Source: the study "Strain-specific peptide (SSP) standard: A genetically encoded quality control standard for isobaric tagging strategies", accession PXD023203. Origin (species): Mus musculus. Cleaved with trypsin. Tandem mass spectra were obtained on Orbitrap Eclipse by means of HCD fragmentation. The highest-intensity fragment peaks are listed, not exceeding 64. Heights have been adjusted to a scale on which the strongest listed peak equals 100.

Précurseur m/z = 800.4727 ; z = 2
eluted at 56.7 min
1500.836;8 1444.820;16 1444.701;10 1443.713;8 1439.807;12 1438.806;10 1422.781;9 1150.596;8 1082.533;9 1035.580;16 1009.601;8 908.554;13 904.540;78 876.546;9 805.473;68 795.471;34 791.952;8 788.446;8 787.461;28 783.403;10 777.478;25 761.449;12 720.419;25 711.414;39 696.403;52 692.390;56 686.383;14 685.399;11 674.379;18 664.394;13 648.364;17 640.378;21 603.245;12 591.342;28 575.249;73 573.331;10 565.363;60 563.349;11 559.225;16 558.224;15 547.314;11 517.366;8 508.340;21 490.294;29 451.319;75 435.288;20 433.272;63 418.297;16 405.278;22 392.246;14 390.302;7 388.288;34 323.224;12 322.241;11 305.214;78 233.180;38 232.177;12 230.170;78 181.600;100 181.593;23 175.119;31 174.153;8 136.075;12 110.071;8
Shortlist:
- (tmtpro)-QGTTLVMNK(tmtpro) 0.99
Modified residues: a TMTpro tag on the N-terminus and a TMTpro tag on K9
Calculated mass: 1598.9311 Da
Mass error: -0.2 ppm
Backbone bonds with an ion: 8 of 8
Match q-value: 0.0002
Precursor neutral mass: 1598.931 Da
Peak annotations:
- 451.319: y1
- 565.363: y2
- 696.403: y3
- 795.471: y4
- 908.554: y5
- 1009.601: y6
- 433.272: b1
- 490.294: b2
- 591.342: b3
- 692.390: b4
- 805.473: b5
- 904.540: b6
- 1035.580: b7
- 547.314: y7-NH3^2+
- 573.331: b3-H2O
- 674.379: b4-H2O
- 787.461: b5-H2O
- 788.446: b5-NH3
- 405.278: a1
- 563.349: a3
- 664.394: a4
- 777.478: a5
- 876.546: a6
- 791.952: parent-NH3^2+
- 305.214: cleaved tag